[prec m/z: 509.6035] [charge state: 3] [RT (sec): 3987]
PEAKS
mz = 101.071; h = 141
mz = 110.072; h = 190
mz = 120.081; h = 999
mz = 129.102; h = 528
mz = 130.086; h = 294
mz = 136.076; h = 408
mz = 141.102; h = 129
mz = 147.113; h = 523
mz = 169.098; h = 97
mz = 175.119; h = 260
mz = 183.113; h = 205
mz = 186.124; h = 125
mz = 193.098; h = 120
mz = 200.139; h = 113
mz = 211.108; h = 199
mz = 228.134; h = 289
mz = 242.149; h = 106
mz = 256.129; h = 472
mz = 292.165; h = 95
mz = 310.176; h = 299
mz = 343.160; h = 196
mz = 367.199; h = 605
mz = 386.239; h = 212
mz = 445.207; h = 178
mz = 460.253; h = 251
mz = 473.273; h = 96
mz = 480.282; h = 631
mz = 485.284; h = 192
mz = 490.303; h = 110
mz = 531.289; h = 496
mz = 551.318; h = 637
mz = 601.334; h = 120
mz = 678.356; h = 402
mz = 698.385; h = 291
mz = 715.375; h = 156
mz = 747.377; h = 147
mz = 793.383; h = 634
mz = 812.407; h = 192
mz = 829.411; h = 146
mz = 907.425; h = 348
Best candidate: SK(+57.02)LSQNNFALGYK (0.45); else (+57.02)-SKLSQNNFALGYK (0.30)
Peak identities under the best match: y1 +K at 147.113, y2 +Y at 310.176, y3 +G at 367.199, y4 +L at 480.282, y5 +A at 551.318, y6 +F at 698.385, b3 +SK(+57.02)L at 386.239, b4 +S at 473.273, b5 +Q at 601.334, b6 +N at 715.375, b7 +N at 829.411, y1-H2O at 129.102, y1-NH3 at 130.086, b2-NH3 at 256.129, b4-H2O^2 at 228.134, b5-H2O^2 at 292.165, ALG internal at 242.149, Imm-Q at 101.071, Imm-F at 120.081, Imm-Y at 136.076

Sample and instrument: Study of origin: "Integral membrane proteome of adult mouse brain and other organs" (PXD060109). Biological source: Mus musculus. Sample details: genotype: wild type; material: heart; extract: integral membrane fraction (carbonate-extracted); time: adult. The digest was prepared with trypsin.